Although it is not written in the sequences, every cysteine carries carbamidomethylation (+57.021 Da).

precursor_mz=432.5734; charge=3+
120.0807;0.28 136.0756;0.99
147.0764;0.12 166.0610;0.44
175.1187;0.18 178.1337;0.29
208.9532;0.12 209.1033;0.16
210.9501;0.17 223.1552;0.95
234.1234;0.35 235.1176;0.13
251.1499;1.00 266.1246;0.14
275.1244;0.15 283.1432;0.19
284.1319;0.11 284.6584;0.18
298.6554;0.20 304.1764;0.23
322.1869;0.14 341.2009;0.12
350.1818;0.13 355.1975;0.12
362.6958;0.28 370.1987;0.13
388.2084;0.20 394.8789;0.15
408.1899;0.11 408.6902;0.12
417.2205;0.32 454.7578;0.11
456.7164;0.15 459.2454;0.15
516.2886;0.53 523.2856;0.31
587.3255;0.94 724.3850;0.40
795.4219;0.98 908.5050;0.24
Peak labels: 175.1187 = y1, 417.2205 = y3, 516.2886 = y4, 587.3255 = y5, 724.3850 = y6, 362.6958 = y6++, 795.4219 = y7, 908.5050 = y8, 454.7578 = y8++, 523.2856 = y9++, 394.8789 = y10+++, 251.1499 = b2, 388.2084 = b3, 355.1975 = b6++, 370.1987 = b3-H2O, 223.1552 = a2, 209.1033 = internal AH, 275.1244 = internal HH, 322.1869 = internal HIA, 459.2454 = internal HHIA
Proposed sequence: LHHIAHAVQNR
Certainty: 0.99
Mods: none | Molecular formula: C56H90N22O14 | Monoisotopic mass: 1294.7007 Da | Precursor mass error: -1.8 ppm | Share of listed intensity explained: 62% | Bonds covered: 9 of 10 | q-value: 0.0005

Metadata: The digest was prepared with trypsin. The data come from Orbitrap Fusion.